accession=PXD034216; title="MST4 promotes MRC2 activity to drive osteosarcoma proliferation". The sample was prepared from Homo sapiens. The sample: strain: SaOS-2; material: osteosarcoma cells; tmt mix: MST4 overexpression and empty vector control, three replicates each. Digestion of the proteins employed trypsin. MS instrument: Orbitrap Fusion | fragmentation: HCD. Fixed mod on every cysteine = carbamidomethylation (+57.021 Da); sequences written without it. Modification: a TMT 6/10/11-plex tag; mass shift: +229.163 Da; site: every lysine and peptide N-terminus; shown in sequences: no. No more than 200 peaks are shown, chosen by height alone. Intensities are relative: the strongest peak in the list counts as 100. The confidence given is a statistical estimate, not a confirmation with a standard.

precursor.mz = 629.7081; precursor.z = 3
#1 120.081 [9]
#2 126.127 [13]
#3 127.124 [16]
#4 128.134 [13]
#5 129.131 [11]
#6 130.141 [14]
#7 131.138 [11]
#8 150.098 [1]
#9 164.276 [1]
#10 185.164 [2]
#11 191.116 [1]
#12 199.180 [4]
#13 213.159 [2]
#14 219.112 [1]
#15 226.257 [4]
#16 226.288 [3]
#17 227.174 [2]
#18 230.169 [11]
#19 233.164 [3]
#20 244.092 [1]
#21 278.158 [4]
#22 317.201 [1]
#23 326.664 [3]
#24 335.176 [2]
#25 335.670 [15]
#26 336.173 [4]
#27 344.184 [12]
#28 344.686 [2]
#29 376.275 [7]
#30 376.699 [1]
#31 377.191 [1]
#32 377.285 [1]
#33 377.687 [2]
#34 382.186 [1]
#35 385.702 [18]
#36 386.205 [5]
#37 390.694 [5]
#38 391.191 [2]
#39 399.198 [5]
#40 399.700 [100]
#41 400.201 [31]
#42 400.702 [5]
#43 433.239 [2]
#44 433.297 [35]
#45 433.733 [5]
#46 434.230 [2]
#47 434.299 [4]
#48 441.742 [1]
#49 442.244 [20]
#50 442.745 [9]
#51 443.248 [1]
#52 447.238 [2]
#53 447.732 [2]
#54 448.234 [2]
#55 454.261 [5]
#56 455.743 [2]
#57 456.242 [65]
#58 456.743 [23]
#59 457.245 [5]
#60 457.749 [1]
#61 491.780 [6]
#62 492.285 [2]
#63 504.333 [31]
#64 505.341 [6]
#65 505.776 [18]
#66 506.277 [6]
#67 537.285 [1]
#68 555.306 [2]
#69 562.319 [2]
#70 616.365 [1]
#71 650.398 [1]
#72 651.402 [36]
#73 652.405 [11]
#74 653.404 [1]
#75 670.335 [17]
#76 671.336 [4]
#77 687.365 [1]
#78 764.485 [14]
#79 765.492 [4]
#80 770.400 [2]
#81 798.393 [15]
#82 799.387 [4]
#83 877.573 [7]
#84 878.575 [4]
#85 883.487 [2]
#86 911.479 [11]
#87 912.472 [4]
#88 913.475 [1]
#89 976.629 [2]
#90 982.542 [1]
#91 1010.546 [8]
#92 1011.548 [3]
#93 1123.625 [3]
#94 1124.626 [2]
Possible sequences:
  SHTDQLVLIFAGK [99%]
Modified residues: only the fixed ones
Chemical formula: C81[13C]8H145N19[15N]2O23
Calculated mass: 1886.1031 Da
Share of listed intensity explained: 83%
Bond coverage: 12 of 12
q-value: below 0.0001
Taxon: Homo sapiens
Precursor neutral mass: 1886.102 Da
Assigned peaks: imm(F) at 120.081; tag reporter at 126.127; tag reporter at 127.124; tag reporter at 128.134; tag reporter at 129.131; tag reporter at 130.141; tag reporter at 131.138; int LV-CO at 185.164; int FA-CO at 191.116; int LI-CO at 199.180; int LV at 213.159; int FA at 219.112; int LI at 227.174; whole tag at 230.169; int DQ at 244.092; b3^2+ at 278.158; b1 at 317.201; b4-H2O^2+ at 326.664; b4^2+ at 335.670; b4^2+ isotope at 336.173; y1 at 376.275; b5-H2O^2+ at 390.694; b5-NH3^2+ at 391.191; b5^2+ at 399.700; b5^2+ isotope at 400.201; b5^2+ 2nd isotope at 400.702; y2 at 433.297; y2 isotope at 434.299; b6-H2O^2+ at 447.238; b6-NH3^2+ at 447.732; b6-NH3^2+ isotope at 448.234; b2 at 454.261; b6^2+ at 456.242; b6^2+ isotope at 456.743; b6^2+ 2nd isotope at 457.245; b6^2+ 3rd isotope at 457.749; y3 at 504.333; y3 isotope at 505.341; b7^2+ at 505.776; b7^2+ isotope at 506.277; b3 at 555.306; b8^2+ at 562.319; y4 at 651.402; y4 isotope at 652.405; y4 2nd isotope at 653.404; b4 at 670.335; b4 isotope at 671.336; y5 at 764.485; y5 isotope at 765.492; a5 at 770.400; b5 at 798.393; y6 at 877.573; y6 isotope at 878.575; a6 at 883.487; b6 at 911.479; y7 at 976.629; b7 at 1010.546; b7 isotope at 1011.548; b8 at 1123.625; b8 isotope at 1124.626